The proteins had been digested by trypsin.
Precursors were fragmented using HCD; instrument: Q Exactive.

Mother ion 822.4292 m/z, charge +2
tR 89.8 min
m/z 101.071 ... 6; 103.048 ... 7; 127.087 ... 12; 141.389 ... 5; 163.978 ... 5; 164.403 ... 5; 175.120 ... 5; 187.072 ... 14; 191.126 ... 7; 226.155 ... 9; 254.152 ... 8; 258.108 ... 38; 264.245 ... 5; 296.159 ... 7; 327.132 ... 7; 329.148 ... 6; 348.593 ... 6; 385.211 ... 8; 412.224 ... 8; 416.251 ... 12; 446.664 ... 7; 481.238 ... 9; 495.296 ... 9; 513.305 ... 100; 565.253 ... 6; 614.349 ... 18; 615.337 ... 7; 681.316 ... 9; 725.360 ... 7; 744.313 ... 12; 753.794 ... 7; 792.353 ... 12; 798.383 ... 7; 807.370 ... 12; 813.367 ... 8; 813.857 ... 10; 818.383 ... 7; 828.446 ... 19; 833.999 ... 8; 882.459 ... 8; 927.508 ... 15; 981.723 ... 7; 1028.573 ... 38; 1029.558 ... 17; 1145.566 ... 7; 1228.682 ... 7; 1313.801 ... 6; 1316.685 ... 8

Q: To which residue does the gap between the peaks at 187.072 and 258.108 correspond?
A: Gap 71.036: alanine (A), residue mass 71.037.

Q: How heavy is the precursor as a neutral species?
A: The calculation (m/z − 1.00728) × 2 returns 1642.844 Da.

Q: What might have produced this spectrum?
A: ADAASSLTVDVTPPTAK
Confidence in the match: almost certain
Close rivals: none close

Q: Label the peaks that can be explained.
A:
416.251,y4
513.305,y5
614.349,y6
828.446,y8
927.508,y9
1028.573,y10
1228.682,y12
187.072,b2
258.108,b3
329.148,b4
495.296,y5-H2O
296.159,internal-TPP

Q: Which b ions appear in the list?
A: b2, b3 and b4.

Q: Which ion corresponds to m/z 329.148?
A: m/z 329.148 corresponds to b4, i.e. the first 4 residues (ADAA), charge 1+.